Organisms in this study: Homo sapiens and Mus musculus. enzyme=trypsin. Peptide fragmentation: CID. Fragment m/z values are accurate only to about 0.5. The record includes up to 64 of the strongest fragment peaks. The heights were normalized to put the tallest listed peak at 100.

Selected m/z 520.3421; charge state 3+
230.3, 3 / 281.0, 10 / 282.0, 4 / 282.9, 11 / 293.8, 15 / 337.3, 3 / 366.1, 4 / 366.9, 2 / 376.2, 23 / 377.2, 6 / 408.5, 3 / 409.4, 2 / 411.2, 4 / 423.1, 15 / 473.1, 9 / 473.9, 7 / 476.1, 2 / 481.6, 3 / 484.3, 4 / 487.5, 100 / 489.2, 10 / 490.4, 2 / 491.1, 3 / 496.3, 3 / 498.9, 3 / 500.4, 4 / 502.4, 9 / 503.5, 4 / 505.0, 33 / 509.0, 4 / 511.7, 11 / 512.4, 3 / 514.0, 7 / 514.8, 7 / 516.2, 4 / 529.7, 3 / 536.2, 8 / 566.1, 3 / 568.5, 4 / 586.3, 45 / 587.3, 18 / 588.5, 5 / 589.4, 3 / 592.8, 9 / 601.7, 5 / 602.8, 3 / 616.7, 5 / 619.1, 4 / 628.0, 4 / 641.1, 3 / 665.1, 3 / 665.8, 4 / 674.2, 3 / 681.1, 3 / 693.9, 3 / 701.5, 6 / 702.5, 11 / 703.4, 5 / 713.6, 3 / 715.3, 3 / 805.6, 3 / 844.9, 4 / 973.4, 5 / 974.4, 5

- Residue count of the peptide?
  It contains 9 residues.

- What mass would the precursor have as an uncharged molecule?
  It is 1558.004 Da, since (m/z − 1.00728) × 3 gives that value.

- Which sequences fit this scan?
  [+229.1629]-RVVFLEPLK[+229.1629]
Confidence: very strong

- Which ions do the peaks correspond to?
  487.5	b6++
586.3	y3
376.2	y1
293.8	y3++
423.1	b5++
489.2	y2
592.8	b8++
536.2	b7++
377.2	y1 iso1
973.4	b6
715.3	y4
490.4	y2 iso1

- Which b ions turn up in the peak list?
  b5, b6, b7 and b8.

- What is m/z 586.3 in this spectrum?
  The peak at m/z 586.3 is y3: the last 3 residues (PLK), charge 1+.

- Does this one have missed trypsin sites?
  1 found, after R1.